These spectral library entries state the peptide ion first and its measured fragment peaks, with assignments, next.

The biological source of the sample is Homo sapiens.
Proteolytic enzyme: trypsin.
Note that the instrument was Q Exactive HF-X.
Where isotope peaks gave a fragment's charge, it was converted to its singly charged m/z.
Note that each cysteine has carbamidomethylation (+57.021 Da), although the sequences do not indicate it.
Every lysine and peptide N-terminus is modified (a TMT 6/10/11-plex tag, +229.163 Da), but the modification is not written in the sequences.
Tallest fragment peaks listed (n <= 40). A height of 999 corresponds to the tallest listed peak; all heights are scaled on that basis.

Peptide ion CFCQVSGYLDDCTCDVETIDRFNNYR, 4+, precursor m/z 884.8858
(101.071,143) imm Q
(110.072,153)
(116.017,134)
(120.081,211) imm F
(133.043,233) imm C(cam)
(136.076,999) imm Y
(175.120,348) y1
(193.098,130)
(230.171,604) whole tag
(308.126,118) internal-SGY
(343.256,104)
(376.277,80)
(390.202,372) b1
(457.299,189)
(509.276,236) a2
(537.271,411) b2
(542.388,105)
(554.298,335)
(570.384,165)
(606.293,275)
(669.307,155) a3
(697.302,470) b3
(734.351,119)
(797.367,140) a4
(825.361,646) b4
(869.441,285) y6
(924.430,222) b5
(1011.463,109) b6
(1068.484,217) b7
(1198.601,123) y9
(1426.718,395) y11
(1802.820,100) y14
(1962.851,292) y15
(2077.877,255) y16
(2192.906,292) y17
(2305.990,130) y18
(2614.107,114)
(2967.641,287)
(3379.894,107)
(3537.017,664)
Probability correct: 0.99